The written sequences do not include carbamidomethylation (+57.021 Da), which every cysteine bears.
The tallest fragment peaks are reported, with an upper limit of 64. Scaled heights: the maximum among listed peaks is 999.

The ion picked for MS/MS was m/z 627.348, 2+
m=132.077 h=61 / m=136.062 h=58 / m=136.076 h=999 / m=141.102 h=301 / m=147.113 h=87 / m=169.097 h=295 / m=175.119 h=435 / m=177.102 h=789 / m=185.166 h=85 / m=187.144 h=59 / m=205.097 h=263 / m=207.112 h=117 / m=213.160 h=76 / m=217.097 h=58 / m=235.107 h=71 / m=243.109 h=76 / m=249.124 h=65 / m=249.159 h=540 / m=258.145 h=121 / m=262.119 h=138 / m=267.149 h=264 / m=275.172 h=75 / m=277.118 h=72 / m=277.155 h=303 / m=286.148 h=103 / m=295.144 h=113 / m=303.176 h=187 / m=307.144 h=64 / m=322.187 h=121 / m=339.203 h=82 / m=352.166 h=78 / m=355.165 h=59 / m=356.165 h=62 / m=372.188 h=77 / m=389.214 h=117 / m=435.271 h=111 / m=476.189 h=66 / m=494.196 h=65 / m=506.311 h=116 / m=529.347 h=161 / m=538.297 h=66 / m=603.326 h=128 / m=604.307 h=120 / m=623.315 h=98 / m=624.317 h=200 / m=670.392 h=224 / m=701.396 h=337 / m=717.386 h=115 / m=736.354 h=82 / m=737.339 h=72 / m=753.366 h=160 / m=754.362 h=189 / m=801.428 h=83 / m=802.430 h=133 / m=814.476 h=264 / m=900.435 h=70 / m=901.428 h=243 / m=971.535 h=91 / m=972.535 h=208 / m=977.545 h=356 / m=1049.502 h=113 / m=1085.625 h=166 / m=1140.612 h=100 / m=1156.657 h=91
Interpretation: IYYIGDLIQR
Reliability: very strong
Close rivals: none close
Elemental formula: C59H92N14O16
Intensity explained: 35%
Cleavages seen: 7 of 9
Peptide ends: one end was not made by the enzyme
Residues the ladder does not order: G5-D6
Ion assignments:
m=132.077 h=61 [?] / m=136.062 h=58 [?] / m=136.076 h=999 [imm. Y] / m=141.102 h=301 [?] / m=147.113 h=87 [?] / m=169.097 h=295 [?] / m=175.119 h=435 [y_1] / m=177.102 h=789 [?] / m=185.166 h=85 [?] / m=187.144 h=59 [?] / m=205.097 h=263 [?] / m=207.112 h=117 [?] / m=213.160 h=76 [?] / m=217.097 h=58 [?] / m=235.107 h=71 [?] / m=243.109 h=76 [?] / m=249.124 h=65 [?] / m=249.159 h=540 [a_2] / m=258.145 h=121 [?] / m=262.119 h=138 [?] / m=267.149 h=264 [?] / m=275.172 h=75 [?] / m=277.118 h=72 [?] / m=277.155 h=303 [b_2] / m=286.148 h=103 [y_2-NH3] / m=295.144 h=113 [?] / m=303.176 h=187 [y_2] / m=307.144 h=64 [?] / m=322.187 h=121 [?] / m=339.203 h=82 [?] / m=352.166 h=78 [?] / m=355.165 h=59 [?] / m=356.165 h=62 [?] / m=372.188 h=77 [?] / m=389.214 h=117 [?] / m=435.271 h=111 [?] / m=476.189 h=66 [?] / m=494.196 h=65 [?] / m=506.311 h=116 [?] / m=529.347 h=161 [y_4] / m=538.297 h=66 [?] / m=603.326 h=128 [?] / m=604.307 h=120 [?] / m=623.315 h=98 [?] / m=624.317 h=200 [?] / m=670.392 h=224 [?] / m=701.396 h=337 [y_6] / m=717.386 h=115 [?] / m=736.354 h=82 [?] / m=737.339 h=72 [?] / m=753.366 h=160 [?] / m=754.362 h=189 [?] / m=801.428 h=83 [?] / m=802.430 h=133 [?] / m=814.476 h=264 [y_7] / m=900.435 h=70 [?] / m=901.428 h=243 [?] / m=971.535 h=91 [?] / m=972.535 h=208 [?] / m=977.545 h=356 [y_8] / m=1049.502 h=113 [?] / m=1085.625 h=166 [?] / m=1140.612 h=100 [y_9] / m=1156.657 h=91 [?]

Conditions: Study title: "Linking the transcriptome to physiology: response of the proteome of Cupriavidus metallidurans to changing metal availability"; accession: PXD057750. The specimen is from Cupriavidus metallidurans CH34. Recorded for this sample: medium: Tris-buffered mineral salt medium with sodium gluconate. Enzyme: trypsin. Run on Orbitrap Exploris 480, fragmented with HCD.